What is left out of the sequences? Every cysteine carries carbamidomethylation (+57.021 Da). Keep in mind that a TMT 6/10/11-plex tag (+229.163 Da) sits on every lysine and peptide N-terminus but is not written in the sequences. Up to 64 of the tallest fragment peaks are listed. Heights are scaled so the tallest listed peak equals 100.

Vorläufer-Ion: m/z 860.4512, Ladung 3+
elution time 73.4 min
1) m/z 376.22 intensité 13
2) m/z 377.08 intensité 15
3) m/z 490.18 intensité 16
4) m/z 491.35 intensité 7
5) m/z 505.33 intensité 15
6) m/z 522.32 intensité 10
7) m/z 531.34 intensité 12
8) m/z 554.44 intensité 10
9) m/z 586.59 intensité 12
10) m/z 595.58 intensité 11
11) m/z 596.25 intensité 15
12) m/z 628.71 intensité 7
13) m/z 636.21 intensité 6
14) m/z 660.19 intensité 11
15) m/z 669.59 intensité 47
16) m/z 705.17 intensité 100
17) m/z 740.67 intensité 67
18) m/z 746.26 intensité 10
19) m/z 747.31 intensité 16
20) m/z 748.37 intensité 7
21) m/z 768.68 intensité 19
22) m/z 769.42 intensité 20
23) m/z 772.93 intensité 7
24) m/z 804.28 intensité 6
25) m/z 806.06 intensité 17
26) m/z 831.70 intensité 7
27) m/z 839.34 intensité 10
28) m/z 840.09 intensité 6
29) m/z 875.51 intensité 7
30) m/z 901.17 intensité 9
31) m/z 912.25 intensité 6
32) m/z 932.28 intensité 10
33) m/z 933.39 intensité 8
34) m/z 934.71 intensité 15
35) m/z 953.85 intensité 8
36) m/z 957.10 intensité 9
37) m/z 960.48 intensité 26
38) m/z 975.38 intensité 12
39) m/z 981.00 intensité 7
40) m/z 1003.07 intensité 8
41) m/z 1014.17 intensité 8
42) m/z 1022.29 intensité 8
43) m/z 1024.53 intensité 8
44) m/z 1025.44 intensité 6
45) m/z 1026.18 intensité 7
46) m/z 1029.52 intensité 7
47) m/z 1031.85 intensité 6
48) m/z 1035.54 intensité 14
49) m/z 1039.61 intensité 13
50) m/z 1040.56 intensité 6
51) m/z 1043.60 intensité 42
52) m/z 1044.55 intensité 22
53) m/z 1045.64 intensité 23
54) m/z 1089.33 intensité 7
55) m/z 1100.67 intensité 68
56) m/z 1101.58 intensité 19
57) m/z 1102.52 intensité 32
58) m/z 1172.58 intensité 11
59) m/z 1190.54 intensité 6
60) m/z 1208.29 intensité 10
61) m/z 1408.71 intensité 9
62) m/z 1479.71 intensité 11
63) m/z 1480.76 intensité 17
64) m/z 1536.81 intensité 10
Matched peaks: 705.17 -> b10 2+, 1100.67 -> y11, 740.67 -> b11 2+, 669.59 -> b9 2+, 1043.60 -> y10, 1102.52 -> y21 2+ or b19 2+, 960.48 -> b16 2+, 1045.64 -> b18 2+, 1044.55 -> y10 13C, 768.68 -> b12 2+, 1101.58 -> y11 13C, 490.18 -> y4, 747.31 -> y7, 377.08 -> y3 or b1, 586.59 -> y12 2+, 531.34 -> b7 2+, 1479.71 -> b11, 660.19 -> y6, 1172.58 -> b8-H2O, 522.32 -> y10 2+, 932.28 -> b6, 1536.81 -> b12, 1408.71 -> b10, 933.39 -> b6 13C, 491.35 -> y4 13C, 875.51 -> y8, 748.37 -> y7 13C, 1190.54 -> b8
Sequence: FPLMTIEEFAAGPAQSGILSDR
Estimated confidence: strong
Elemental formula: C113[13C]4H184N27[15N]O35S; Precursor error: +0.5 ppm; Matched intensity: 65%; From protein: BTB/POZ domain-containing protein 1 (BTBD1, Q9H0C5); Residues whose order the peaks leave open: F1-I6, P13-A14, G17-I18, L19-R22

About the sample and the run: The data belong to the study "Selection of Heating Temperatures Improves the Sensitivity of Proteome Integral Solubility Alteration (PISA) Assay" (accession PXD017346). The sample originates from Homo sapiens. Recorded for this sample: material: cell line lysate. Enzyme used for proteolysis: trypsin. Which instrument and fragmentation? Orbitrap Fusion and CID. Low-resolution MS/MS; allow 0.5 m/z on fragment masses.